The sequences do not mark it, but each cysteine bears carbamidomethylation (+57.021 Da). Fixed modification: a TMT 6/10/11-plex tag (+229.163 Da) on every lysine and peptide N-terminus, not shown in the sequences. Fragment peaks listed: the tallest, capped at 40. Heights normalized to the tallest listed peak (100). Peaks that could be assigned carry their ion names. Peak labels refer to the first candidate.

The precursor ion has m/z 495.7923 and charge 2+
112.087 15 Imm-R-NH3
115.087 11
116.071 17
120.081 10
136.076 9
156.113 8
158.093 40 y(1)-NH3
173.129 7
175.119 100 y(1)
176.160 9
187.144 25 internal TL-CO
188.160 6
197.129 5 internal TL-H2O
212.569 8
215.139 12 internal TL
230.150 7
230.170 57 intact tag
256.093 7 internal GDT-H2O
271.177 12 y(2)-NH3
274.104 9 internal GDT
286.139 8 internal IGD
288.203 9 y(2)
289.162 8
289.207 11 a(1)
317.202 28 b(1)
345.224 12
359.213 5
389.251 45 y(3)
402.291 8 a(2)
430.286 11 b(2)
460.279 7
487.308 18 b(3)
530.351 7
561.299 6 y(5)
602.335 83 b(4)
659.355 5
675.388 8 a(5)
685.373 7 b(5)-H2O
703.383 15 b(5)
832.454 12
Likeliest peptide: SIGDTLR (99%)
Theoretical neutral mass: 989.5708 Da
Intensity explained: 78%
Backbone bonds with an ion: 6 of 6
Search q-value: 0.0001
Protein match: RecQ-like DNA helicase Blm (Blm, Q9VGI8)
Residues: 159-165
Residues whose order the peaks leave open: none

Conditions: The biological source of the sample is Drosophila melanogaster. Conditions of this sample: material: whole embryos; time: 3-5 h after egg laying (post-MZT); extract: iPOND streptavidin pull-down of EdU-labelled nascent chromatin; multiplexed conditions: EdU pulse and thymidine chase replicates. Protein digestion was performed with trypsin. Peptides were fragmented with HCD.